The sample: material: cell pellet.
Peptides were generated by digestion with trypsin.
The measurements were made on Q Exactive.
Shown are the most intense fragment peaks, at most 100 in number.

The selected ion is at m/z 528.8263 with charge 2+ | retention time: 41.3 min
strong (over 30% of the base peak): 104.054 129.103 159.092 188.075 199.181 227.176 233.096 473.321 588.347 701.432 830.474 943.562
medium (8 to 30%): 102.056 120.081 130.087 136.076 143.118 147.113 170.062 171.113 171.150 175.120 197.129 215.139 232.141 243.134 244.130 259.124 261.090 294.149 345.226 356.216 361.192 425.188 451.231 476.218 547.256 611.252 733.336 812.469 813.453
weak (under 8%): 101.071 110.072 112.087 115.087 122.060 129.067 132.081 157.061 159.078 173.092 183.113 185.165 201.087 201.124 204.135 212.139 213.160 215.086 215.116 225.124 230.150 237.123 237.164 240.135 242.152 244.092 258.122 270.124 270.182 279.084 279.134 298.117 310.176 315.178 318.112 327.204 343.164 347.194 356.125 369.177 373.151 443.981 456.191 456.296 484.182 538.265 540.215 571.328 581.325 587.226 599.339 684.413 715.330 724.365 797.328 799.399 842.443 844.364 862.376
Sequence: LLEIDKLGR [50%]; LLEIDKIGR [50%]
Annotated peaks for the first candidate:
- E immonium, 102.056
- R-NH3 immonium, 112.087
- int. LG-CO, 143.118
- int. LG, 171.113
- y(1), 175.120
- a(2), 199.181
- y(2)-NH3, 215.116
- int. LE-CO, 215.139
- int. LE-H2O, 225.124
- b(2), 227.176
- y(2), 232.141
- y(4)^2, 237.164
- int. LE, 243.134
- int. DK, 244.130
- y(3), 345.226
- b(3), 356.216
- y(4)-NH3, 456.296
- y(4), 473.321
- y(5), 588.347
- y(6), 701.432
- y(7)-H2O, 812.469
- y(7)-NH3, 813.453
- y(7), 830.474
- y(8), 943.562